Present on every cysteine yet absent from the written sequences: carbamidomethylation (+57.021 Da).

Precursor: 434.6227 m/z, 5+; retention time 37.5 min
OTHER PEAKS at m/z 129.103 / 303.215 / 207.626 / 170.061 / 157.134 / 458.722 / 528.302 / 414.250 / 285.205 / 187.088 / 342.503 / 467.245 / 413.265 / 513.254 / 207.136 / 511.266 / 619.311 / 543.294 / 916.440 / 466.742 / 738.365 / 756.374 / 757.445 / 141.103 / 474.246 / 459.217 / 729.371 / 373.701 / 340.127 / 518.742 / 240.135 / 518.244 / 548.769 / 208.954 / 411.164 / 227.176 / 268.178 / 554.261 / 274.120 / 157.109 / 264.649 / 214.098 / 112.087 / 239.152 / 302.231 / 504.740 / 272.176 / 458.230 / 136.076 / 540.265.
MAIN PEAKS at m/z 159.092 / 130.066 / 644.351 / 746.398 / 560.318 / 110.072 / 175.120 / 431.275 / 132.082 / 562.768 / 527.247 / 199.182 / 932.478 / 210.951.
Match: RKQDWSDHAIWWEQKR (prob. 0.99)
Calculated monoisotopic mass: 2168.0664 Da
Precursor error: +4.9 ppm
Share of listed intensity explained: 59%
Protein match: Fermitin family homolog 3 (FERMT3, Q86UX7)
Residues: 55-70
Species: Homo sapiens
Measured neutral mass: 2168.077 Da
Fragment matches:
| m/z | ion |
|---|---|
| 175.120 | y1 |
| 303.215 | y2 |
| 431.275 | y3 |
| 560.318 | y4 |
| 746.398 | y5 |
| 373.701 | y5^2 |
| 932.478 | y6 |
| 466.742 | y6^2 |
| 285.205 | b2 |
| 413.265 | b3 |
| 207.136 | b3^2 |
| 264.649 | b4^2 |
| 916.440 | b7 |
| 458.722 | b7^2 |
| 527.247 | b8^2 |
| 562.768 | b9^2 |
| 619.311 | b10^2 |
| 157.109 | y1-18 |
| 414.250 | y3-17 |
| 207.626 | y3-17^2 |
| 543.294 | y4-17 |
| 729.371 | y5-17 |
| 458.230 | y6-17^2 |
| 268.178 | b2-17 |
| 511.266 | b4-17 |
| 518.244 | b8-18^2 |
| 554.261 | b9-17^2 |
| 274.120 | int WS |
| 340.127 | int SDH |
| 411.164 | int SDHA |
| 110.072 | Imm-H |
| 112.087 | Imm-R-17 |
| 159.092 | Imm-W |
| 518.742 | b8-18^2 isotope |

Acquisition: Organism of origin: Homo sapiens. Fragmentation was carried out by HCD.